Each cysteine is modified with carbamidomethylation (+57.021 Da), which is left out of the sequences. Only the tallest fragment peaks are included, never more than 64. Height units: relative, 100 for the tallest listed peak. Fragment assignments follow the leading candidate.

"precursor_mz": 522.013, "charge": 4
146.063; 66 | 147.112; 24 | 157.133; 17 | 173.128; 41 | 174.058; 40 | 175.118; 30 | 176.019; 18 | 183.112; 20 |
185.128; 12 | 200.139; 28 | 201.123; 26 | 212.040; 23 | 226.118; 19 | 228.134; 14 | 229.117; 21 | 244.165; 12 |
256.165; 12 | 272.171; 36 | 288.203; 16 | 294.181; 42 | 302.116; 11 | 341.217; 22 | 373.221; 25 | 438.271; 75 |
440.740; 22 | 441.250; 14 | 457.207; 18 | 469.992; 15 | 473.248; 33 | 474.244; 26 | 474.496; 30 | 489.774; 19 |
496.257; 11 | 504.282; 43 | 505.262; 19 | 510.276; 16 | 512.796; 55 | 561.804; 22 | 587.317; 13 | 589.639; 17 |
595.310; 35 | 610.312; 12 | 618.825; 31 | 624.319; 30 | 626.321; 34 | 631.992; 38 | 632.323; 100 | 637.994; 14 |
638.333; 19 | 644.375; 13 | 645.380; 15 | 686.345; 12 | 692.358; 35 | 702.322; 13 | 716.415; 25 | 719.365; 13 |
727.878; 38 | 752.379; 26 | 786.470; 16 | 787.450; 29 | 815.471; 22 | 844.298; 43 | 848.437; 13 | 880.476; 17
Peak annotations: a1 at 146.063; b1 at 174.058; y1 at 175.118; y2 at 272.171; b2 at 302.116; y3 at 373.221; y7^2 at 440.740; y7^2+i at 441.250; y8-H2O^2 at 496.257; y8^2 at 505.262; y4 at 510.276; y9^2 at 561.804; y15^3 at 595.310; y10-NH3^2 at 610.312; y10^2 at 618.825; y5 at 624.319; y16^3 at 637.994; y16^3+i at 638.333; y11^2 at 692.358; b6 at 702.322; y12-NH3^2 at 719.365; y12^2 at 727.878; y6 at 752.379; y7 at 880.476
Best hit: (+42.01)-MQSNKAFNLEKQNHTPR
Estimated confidence: secure, 99%
Alternatives: none close
Formula: C88H141N29O28S | Backbone bonds with an ion: 14 of 16 | From protein: Non-POU domain-containing octamer-binding protein (Nono, Q99K48) | Location: 1-17 | Taxon: Mus musculus | Precursor neutral mass: 2084.023 Da

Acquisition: This sample is of Mus musculus origin. The sample: strain: E14TG2a embryonic stem cells; material: nuclear extract; genotype: 3xHA-E2F6 expressing; treatment: anti-HA immunoprecipitation. Instrument for these spectra: Q Exactive Plus.